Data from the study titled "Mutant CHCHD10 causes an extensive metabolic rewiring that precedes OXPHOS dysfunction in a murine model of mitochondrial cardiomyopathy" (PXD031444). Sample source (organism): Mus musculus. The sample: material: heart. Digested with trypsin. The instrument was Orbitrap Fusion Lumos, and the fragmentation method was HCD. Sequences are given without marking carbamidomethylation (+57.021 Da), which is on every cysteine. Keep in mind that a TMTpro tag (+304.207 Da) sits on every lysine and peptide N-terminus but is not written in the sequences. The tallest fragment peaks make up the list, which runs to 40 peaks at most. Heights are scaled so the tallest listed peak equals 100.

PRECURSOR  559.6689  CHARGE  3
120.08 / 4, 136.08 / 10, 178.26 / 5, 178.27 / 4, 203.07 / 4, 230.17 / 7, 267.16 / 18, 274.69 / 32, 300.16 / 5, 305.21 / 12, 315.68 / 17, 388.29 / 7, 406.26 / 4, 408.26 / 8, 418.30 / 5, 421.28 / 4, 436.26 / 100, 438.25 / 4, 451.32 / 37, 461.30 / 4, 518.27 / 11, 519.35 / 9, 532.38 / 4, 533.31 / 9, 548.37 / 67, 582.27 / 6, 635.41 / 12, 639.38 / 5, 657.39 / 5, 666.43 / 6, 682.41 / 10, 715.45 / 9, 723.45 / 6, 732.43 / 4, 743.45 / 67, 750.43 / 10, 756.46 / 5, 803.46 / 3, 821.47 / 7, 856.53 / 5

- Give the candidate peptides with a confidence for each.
  MPPLIADSPK
Match confidence: 99%
Also possible: none found

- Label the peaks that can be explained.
  203.07 internal DS
274.69 y2^2+
300.16 internal IAD
305.21 tag ion
408.26 a1
421.28 internal PPLI
436.26 b1
451.32 y1
533.31 b2
548.37 y2
635.41 y3
715.45 a4
732.43 y4-18
743.45 b4
750.43 y4
803.46 y5-18
821.47 y5
856.53 b5

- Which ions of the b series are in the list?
  b1, b2, b4 and b5.

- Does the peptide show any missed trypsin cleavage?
  None were missed.

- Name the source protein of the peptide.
  5'-AMP-activated protein kinase catalytic subunit alpha-2 (Prkaa2, Q8BRK8), residues 370 to 379.

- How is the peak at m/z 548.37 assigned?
  m/z 548.37 is labelled y2, which refers to the last 2 residues (PK), charge 1+.